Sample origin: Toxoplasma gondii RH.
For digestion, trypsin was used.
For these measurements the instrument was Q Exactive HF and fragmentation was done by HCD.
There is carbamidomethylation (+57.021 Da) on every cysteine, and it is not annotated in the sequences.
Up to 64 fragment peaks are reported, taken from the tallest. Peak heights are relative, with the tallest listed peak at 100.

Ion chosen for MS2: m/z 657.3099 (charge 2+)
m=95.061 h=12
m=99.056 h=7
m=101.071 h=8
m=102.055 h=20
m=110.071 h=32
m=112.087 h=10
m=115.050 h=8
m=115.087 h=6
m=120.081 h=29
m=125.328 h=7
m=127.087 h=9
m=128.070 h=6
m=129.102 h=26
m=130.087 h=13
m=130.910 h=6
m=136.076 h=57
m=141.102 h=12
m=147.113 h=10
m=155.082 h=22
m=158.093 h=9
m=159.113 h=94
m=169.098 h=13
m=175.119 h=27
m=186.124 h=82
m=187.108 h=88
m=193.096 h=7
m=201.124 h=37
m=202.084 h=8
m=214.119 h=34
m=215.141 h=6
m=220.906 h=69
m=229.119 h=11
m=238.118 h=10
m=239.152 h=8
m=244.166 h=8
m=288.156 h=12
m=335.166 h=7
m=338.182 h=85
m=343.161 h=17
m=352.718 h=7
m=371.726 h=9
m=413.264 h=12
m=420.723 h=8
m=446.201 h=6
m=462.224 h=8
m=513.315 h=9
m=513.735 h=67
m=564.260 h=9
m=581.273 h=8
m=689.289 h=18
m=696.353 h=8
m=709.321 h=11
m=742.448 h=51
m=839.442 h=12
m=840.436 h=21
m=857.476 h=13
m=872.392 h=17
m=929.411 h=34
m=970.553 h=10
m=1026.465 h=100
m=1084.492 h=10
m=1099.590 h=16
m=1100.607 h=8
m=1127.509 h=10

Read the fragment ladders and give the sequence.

Precursor neutral mass is 1312.605 Da (m/z 657.3099, charge state 2+).

y-ion ladder, read starting at the C-terminus, from H2O plus a proton (19.018):
y1 175.119: +156.101 = R
y2 338.182: +163.063 = Y
y4 581.273: +243.091 = tentatively D + Q, or E + N, or G + W, order unknown
y5 709.321: +128.048 = Q
y6 872.392: +163.071 = Y
y7 929.411: +57.019 = G
y8 1026.465: +97.054 = P
y9 1127.509: +101.044 = T
Gap from the last y ion to MH+: 186.10 = tentatively S + V, order unknown

b ladder, starting at 1.007 for a proton, read from the N-terminus:
b2 187.108: +186.101 = tentatively S + V, order unknown
b3 288.156: +101.048 = T

Partial sequence: (186.101 Da)TPGYQ(243.091 Da)YR.

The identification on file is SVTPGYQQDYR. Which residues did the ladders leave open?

SV weighs 186.100, for the gap of 186.101.
QD weighs 243.086, for the gap of 243.091.
The peptide's calculated mass is 1312.605 Da.

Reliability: firm
Annotation: {"y1": 175.119, "y2": 338.182, "y4": 581.273, "y5": 709.321, "y6": 872.392, "y7": 929.411, "y8": 1026.465, "y8++": 513.735, "y9": 1127.509, "y9++": 564.260, "b2": 187.108, "b3": 288.156, "y1-NH3": 158.093, "b2-H2O": 169.098, "a2": 159.113, "int PG-CO": 127.087, "int PG": 155.082, "int VT": 201.124, "int PGYQ": 446.201, "int PGYQQD": 689.289, "imm. Q": 101.071, "imm. R-NH3": 112.087, "imm. Y": 136.076}